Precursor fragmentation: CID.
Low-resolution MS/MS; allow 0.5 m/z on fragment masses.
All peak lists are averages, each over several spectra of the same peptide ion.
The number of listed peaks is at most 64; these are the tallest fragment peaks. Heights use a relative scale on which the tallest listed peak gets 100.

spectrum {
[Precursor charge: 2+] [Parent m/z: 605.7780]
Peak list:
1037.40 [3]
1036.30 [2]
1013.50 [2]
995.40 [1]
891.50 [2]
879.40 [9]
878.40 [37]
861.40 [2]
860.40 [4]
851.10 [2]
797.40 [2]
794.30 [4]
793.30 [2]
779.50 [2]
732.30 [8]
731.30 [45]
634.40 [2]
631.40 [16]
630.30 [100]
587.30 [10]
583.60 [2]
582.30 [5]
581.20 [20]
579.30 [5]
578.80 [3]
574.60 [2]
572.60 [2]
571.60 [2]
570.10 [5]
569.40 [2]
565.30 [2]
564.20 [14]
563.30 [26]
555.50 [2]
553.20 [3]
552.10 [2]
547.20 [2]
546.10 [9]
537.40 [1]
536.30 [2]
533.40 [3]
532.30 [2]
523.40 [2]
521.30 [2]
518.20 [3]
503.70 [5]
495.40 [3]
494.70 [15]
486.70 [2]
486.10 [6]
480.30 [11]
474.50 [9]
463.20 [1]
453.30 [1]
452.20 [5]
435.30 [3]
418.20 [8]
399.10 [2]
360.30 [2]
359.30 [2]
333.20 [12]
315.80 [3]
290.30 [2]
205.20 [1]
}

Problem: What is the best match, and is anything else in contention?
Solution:
1) FGQFTPDQDR [99%]

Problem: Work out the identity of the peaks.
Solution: {"630.30": "y5", "731.30": "y6", "878.40": "y7", "563.30": "b5-H2O", "581.20": "b5", "631.40": "y5 iso1", "494.70": "y8-H2O^2", "333.20": "b3", "480.30": "b4", "879.40": "y7 iso1", "732.30": "y6 iso1", "418.20": "y3", "452.20": "a4", "503.70": "y8^2", "582.30": "b5 iso1", "860.40": "y7-H2O", "315.80": "y5^2", "793.30": "b7", "1036.30": "b9", "290.30": "y2"}